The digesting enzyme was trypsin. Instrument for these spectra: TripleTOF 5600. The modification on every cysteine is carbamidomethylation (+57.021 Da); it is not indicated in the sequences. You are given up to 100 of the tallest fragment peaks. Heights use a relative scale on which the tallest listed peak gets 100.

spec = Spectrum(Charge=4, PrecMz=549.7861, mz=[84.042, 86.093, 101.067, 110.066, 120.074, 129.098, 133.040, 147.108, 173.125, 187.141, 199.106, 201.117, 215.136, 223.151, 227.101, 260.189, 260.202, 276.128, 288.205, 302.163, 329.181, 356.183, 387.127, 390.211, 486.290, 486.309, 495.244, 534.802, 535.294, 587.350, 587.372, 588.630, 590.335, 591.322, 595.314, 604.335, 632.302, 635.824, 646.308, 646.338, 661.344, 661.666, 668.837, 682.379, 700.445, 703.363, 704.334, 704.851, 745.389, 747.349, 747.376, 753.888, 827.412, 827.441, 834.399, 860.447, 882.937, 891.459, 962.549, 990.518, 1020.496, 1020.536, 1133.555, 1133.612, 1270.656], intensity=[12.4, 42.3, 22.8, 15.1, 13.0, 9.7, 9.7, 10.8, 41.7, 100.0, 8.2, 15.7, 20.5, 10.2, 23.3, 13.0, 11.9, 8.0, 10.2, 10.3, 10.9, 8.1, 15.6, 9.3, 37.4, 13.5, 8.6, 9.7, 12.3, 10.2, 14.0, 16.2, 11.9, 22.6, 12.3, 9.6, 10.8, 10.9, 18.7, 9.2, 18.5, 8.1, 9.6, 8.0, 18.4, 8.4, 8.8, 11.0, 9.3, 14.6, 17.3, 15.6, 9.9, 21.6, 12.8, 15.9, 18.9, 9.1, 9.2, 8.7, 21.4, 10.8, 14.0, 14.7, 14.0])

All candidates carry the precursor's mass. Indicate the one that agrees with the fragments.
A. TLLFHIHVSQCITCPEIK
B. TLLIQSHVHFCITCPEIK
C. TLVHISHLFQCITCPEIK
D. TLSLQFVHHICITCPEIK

Answer: D
Tally of matched b and y ions: 9 for A, 9 for B, 10 for C and 15 for D.

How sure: confident, 99%
Peak labels: 187.14 a2, 215.14 b2, 260.20 y2, 329.18 SLQ internal, 486.29 y4, 635.82 y10++, 646.31 b16+++, 661.34 y16+++, 668.84 b11++, 704.33 y11++, 747.38 y6, 753.89 y12++, 827.41 y13++, 860.45 y7, 882.94 y14-NH3++, 891.46 y14++, 1020.50 y8, 1133.56 y9